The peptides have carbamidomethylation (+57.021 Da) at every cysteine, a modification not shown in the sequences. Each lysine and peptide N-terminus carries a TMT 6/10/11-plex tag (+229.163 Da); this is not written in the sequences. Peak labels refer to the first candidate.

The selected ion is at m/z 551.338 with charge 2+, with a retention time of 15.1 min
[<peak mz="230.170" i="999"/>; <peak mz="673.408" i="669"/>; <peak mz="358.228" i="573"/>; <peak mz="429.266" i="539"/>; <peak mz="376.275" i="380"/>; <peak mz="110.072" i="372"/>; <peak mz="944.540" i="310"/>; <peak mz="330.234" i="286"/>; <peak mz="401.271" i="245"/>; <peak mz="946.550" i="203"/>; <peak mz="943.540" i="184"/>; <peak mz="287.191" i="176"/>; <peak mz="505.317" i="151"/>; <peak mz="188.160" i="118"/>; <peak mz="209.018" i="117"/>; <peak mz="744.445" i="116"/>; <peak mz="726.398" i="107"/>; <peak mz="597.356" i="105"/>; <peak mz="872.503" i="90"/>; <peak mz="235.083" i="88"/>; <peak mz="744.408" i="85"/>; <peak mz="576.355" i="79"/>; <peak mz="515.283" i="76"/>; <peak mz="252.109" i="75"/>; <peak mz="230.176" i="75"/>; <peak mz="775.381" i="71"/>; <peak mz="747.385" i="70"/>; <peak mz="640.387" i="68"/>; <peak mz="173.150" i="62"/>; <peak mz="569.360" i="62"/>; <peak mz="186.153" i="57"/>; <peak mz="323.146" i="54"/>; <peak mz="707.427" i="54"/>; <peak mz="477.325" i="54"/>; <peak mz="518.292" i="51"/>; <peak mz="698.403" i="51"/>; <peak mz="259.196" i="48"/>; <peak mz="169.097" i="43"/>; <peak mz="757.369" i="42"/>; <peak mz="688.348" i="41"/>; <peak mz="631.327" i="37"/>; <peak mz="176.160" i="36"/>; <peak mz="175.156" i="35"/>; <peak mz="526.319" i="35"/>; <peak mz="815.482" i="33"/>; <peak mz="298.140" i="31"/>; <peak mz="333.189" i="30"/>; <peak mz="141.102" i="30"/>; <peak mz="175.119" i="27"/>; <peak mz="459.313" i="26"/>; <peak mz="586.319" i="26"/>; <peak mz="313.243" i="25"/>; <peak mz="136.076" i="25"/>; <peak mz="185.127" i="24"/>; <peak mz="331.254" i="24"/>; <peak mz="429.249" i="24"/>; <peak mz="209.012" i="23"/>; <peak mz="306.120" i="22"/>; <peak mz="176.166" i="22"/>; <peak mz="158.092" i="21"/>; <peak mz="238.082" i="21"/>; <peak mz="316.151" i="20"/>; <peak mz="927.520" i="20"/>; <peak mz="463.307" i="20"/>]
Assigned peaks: 376.28 -> y1 | 505.32 -> y2 | 576.36 -> y3 | 673.41 -> y4 | 744.45 -> y5 | 815.48 -> y6 | 287.19 -> b1 | 358.23 -> b2 | 429.27 -> b3 | 526.32 -> b4 | 597.36 -> b5 | 726.40 -> b6 | 259.20 -> a1 | 330.23 -> a2 | 401.27 -> a3 | 569.36 -> a5 | 698.40 -> a6 | 141.10 -> int(AP-CO) | 169.10 -> int(AP) | 298.14 -> int(PAE) | 230.17 -> whole tag
Best match: GAAPAEK [near certain]
PTMs: only the fixed ones; Molecular formula: C43[13C]8H86N10[15N]2O14; Monoisotopic mass: 1100.6596 Da; Share of listed intensity explained: 62%; Measured neutral mass: 1100.661 Da
Probably co-isolated: EGSQGSHVYTK [z=3] - 477.33 -> y2 | 631.33 -> b4 | 640.39 -> y3 | 688.35 -> b5 | 775.38 -> b6

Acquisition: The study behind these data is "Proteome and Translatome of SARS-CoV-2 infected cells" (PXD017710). The biological material was derived from Homo sapiens. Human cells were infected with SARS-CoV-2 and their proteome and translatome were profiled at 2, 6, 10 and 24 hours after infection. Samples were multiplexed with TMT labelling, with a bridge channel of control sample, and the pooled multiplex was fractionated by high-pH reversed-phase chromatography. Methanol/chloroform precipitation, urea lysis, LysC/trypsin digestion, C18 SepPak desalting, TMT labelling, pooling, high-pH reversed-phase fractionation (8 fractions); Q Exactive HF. Experimental condition: run type: fraction series; material: cells; fraction: 3. The peptides come from proteins digested with trypsin. Instrument: Q Exactive HF; fragmentation: HCD.